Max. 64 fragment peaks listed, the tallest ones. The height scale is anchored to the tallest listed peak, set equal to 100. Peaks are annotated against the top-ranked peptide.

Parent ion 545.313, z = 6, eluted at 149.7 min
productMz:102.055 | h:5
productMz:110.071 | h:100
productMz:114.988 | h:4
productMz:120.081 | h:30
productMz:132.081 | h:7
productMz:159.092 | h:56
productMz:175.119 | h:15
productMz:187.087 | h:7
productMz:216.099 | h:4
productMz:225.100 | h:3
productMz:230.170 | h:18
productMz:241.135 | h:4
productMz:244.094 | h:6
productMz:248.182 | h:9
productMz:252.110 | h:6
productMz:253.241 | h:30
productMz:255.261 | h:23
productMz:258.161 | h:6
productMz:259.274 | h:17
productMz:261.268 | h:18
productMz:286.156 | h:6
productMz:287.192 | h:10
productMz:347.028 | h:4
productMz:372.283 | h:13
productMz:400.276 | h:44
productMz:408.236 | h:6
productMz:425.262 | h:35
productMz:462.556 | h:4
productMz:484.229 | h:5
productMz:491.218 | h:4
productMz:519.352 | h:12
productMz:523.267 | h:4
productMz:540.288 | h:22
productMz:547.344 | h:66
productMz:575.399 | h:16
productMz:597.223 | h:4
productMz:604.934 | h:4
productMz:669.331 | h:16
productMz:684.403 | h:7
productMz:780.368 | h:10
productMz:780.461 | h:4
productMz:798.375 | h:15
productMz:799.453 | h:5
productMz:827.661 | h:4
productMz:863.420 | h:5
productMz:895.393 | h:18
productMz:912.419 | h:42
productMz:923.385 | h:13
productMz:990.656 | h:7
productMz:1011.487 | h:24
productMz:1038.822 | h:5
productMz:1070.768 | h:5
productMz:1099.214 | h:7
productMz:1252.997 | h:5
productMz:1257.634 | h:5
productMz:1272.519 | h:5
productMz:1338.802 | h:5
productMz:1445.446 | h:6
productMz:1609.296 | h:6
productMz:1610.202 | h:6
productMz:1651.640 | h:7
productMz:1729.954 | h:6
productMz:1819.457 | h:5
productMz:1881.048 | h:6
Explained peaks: y1 175.119, y3 425.262, y4 540.288, y5 669.331, y6 798.375, y7 912.419, y8 1011.487, b1 287.192, b2 400.276, b3 547.344, b4 684.403, y3-NH3 408.236, y4-NH3 523.267, y6-H2O 780.368, y7-NH3 895.393, a2 372.283, a3 519.352, internal NE-CO 216.099, internal NE 244.094, internal HN 252.110, internal VW-CO 258.161, internal VW 286.156, E immonium 102.055, H immonium 110.071, F immonium 120.081, W immonium 159.092, cleaved tag 230.170
Leading candidate: (tmt)-GIFHNPK(tmt)K(tmt)TFLVWVNEEDHLR (prob. 0.99)
Formula: C144[13C]12H239N36[15N]3O37 | Calculated monoisotopic mass: 3265.8333 Da | Explained intensity: 68% | Cleavages seen: 11 of 20 | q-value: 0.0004 | Source protein: Arginine kinase (MGAL_10B039074, A0A8B6G3L2) | Measured neutral mass: 3265.834 Da

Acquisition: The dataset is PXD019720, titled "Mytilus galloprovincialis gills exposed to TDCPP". The sample was sourced from Mytilus galloprovincialis. Experimental condition: run type: fraction series; material: gills; mixed conditions: control, solvent control (acetone) and TDCPP 10 µg/L at 7 and 28 days; extract: high pH reversed-phase peptide fraction; fraction: fraction 8. Protease used: trypsin. Data acquired on LTQ Orbitrap Elite.